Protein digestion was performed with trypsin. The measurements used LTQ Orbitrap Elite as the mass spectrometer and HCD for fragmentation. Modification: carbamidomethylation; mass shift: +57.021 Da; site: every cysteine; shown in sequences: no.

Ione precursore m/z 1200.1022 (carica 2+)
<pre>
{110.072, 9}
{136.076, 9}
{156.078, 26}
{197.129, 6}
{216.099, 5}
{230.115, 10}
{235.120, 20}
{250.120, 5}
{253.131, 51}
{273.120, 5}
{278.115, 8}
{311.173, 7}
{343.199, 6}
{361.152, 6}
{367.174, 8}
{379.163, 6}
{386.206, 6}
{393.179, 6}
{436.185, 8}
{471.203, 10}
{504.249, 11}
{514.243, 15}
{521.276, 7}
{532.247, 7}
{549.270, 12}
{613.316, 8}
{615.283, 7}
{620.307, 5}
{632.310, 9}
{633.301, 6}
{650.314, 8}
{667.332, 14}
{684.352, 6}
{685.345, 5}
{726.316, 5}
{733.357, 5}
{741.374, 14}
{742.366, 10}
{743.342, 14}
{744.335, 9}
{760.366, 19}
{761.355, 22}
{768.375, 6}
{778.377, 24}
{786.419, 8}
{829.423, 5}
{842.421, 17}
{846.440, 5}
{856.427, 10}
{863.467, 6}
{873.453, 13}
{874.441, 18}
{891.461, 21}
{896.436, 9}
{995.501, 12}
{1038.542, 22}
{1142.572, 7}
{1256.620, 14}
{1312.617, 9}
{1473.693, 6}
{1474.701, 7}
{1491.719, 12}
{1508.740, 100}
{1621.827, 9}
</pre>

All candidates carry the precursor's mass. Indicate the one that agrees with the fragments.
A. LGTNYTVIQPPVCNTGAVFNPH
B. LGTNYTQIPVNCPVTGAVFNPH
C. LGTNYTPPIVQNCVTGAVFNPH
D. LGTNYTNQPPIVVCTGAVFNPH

B
Ion types: b and y; matched: 12 for A, 17 for B, 12 for C and 11 for D.

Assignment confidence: 99%
Identified fragments: imm(H) = 110.072; imm(Y) = 136.076; y1 = 156.078; internal PV = 197.129; internal TN = 216.099; internal TQ = 230.115; y2-H2O = 235.120; internal NY-CO = 250.120; y2 = 253.131; internal GTN = 273.120; internal NY = 278.115; internal PVN = 311.173; internal TQI = 343.199; internal TNY-H2O = 361.152; y3 = 367.174; internal TNY = 379.163; b4 = 386.206; internal YTQ = 393.179; internal GTNY = 436.185; internal PVNC = 471.203; y4 = 514.243; a5 = 521.276; b5-NH3 = 532.247; b5 = 549.270; y5 = 613.316; b6-H2O = 632.310; b6 = 650.314; y6 = 684.352; y7 = 741.374; b7-H2O = 760.366; b7-NH3 = 761.355; b7 = 778.377; y8 = 842.421; a8 = 863.467; b8-H2O = 873.453; b8-NH3 = 874.441; b8 = 891.461; y10 = 1038.542; y12 = 1312.617; y14-NH3 = 1491.719; y14 = 1508.740; y15 = 1621.827